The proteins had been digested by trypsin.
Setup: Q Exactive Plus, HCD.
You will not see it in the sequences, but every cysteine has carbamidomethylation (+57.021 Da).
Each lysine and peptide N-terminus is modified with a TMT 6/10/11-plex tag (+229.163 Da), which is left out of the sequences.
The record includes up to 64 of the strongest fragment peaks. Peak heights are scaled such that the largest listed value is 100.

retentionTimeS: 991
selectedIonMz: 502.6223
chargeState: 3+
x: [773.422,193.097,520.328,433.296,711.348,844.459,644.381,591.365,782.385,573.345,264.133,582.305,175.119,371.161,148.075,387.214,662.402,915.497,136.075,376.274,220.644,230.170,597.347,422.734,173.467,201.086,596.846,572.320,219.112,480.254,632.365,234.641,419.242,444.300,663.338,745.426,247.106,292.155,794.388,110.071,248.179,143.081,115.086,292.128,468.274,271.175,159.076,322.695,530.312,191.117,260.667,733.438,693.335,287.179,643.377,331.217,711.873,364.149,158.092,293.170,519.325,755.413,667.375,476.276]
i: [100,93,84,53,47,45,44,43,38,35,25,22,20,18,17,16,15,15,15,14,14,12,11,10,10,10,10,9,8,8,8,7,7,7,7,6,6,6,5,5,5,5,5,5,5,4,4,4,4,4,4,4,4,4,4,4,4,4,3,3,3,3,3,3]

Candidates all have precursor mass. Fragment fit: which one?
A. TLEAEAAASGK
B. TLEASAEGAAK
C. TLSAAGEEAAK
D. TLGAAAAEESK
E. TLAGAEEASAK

A - TLEAEAAASGK.

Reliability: 0.99
Fragment ions: 773.422 -> b5; 520.328 -> y3; 433.296 -> y2; 844.459 -> b6; 644.381 -> b4; 591.365 -> y4; 573.345 -> b3; 662.402 -> y5; 915.497 -> b7; 376.274 -> y1; 230.170 -> tag ion; 201.086 -> int EA; 444.300 -> b2; 745.426 -> a5; 143.081 -> int AA; 115.086 -> int AA-CO; 159.076 -> int AS; 260.667 -> y3++; 733.438 -> y6; 287.179 -> y4-H2O++; 331.217 -> b1; 755.413 -> b5-H2O